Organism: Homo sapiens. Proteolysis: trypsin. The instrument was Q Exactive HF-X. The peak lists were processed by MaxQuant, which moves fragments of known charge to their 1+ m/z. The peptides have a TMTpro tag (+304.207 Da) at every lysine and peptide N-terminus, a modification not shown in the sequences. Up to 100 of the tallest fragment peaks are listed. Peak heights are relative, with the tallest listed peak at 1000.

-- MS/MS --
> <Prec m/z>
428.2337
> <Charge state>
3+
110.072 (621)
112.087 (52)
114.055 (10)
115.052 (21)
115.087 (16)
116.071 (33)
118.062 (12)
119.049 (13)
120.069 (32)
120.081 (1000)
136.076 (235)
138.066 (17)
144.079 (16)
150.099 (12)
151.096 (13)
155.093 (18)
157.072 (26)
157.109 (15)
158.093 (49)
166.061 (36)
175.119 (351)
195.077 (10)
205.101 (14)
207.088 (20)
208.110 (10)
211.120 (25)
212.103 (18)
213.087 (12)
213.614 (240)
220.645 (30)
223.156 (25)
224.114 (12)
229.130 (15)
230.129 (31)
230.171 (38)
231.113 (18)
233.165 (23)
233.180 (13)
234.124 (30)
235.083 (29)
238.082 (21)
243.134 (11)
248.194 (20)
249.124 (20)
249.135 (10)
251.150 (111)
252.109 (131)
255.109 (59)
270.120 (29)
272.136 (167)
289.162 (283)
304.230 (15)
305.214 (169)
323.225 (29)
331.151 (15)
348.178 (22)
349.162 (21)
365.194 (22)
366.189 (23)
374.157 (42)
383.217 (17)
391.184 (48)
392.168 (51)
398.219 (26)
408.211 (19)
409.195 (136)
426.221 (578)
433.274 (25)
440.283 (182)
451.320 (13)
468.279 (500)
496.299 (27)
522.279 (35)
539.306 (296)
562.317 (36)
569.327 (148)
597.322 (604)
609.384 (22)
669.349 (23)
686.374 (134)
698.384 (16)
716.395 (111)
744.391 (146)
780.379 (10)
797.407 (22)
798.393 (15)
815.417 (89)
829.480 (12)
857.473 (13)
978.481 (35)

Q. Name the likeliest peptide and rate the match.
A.
1. YEFLHNR, probability 99%

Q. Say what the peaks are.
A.
- 175.119: y1
- 289.162: y2
- 426.221: y3
- 213.614: y3++
- 539.306: y4
- 686.374: y5
- 815.417: y6
- 408.211: y6++
- 468.279: b1
- 597.322: b2
- 744.391: b3
- 857.473: b4
- 157.109: y1-H2O
- 158.093: y1-NH3
- 272.136: y2-NH3
- 409.195: y3-NH3
- 205.101: y3-NH3++
- 522.279: y4-NH3
- 669.349: y5-NH3
- 797.407: y6-H2O
- 798.393: y6-NH3
- 440.283: a1
- 569.327: a2
- 716.395: a3
- 829.480: a4
- 223.156: internal LH-CO
- 224.114: internal HN-CO
- 251.150: internal LH
- 252.109: internal HN
- 365.194: internal LHN
- 398.219: internal FLH
- 110.072: imm H
- 112.087: imm R-NH3
- 120.081: imm F
- 136.076: imm Y
- 305.214: tag ion